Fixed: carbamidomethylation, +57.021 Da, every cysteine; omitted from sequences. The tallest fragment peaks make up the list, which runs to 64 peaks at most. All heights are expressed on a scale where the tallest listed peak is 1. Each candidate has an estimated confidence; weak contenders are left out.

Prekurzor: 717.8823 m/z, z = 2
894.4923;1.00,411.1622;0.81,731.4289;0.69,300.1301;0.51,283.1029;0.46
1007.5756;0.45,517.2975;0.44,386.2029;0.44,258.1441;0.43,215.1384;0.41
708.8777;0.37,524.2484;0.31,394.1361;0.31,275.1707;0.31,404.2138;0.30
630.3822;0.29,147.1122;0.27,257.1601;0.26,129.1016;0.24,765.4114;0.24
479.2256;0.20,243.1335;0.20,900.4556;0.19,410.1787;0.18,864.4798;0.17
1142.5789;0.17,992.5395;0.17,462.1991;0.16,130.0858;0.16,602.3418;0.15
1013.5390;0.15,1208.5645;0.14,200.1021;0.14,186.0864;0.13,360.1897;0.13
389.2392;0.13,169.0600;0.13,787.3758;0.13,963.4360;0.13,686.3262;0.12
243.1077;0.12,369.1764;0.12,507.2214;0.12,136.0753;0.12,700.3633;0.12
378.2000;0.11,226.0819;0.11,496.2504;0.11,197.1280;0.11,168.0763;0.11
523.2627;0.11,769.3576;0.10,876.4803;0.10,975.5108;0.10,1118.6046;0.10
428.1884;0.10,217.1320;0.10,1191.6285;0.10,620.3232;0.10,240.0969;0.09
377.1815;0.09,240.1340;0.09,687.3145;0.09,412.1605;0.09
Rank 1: QGNQLYTLLEQK, 99%
Formula: C63H103N17O21
Calculated monoisotopic mass: 1433.7514 Da
Protein: Translation initiation factor eIF2B subunit alpha (GCN3, P14741)
Position in protein: 161-172
Observed mass: 1433.750 Da
Annotation: 129.10 y(1)-H2O, 130.09 y(1)-NH3, 136.08 imm. Y, 147.11 y(1), 168.08 b(2)-H2O, 169.06 b(2)-NH3, 186.09 b(2), 197.13 int. TL-H2O, 215.14 int. TL, 243.11 int. NQ, 257.16 y(2)-H2O, 258.14 y(2)-NH3, 275.17 y(2), 283.10 b(3)-NH3, 300.13 b(3), 360.19 int. LYT-H2O, 378.20 int. LYT, 386.20 y(3)-H2O, 404.21 y(3), 410.18 b(4)-H2O, 411.16 b(4)-NH3, 428.19 b(4), 517.30 y(4), 523.26 b(5)-H2O, 524.25 b(5)-NH3, 630.38 y(5), 686.33 b(6)-H2O, 687.31 b(6)-NH3, 708.88 p-H2O(2+), 731.43 y(6), 787.38 b(7)-H2O, 876.48 y(7)-H2O, 894.49 y(7), 900.46 b(8)-H2O, 1007.58 y(8), 1013.54 b(9)-H2O, 1118.60 y(9)-NH3, 1142.58 b(10)-H2O
Probable co-eluting peptide: ELAQQVYNVLEK, charge 2, m/z 717.39; its peaks: 243.13 b(2), 389.24 y(3), 765.41 y(6), 864.48 y(7), 992.54 y(8), 1191.63 y(10)

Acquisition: Origin (species): Saccharomyces cerevisiae. RNase I-digested lysates; anti-FLAG immunopurification of ribosomes; sucrose cushion pelleting; short SDS-PAGE, in-gel trypsin digestion; nanoLC C18 reversed-phase, 60 min gradient; data-dependent HCD MS/MS on Orbitrap Fusion Lumos or Q Exactive. Recorded for this sample: method: Orbitrap Fusion Lumos, C-terminal FLAG tag dataset. Digested with trypsin.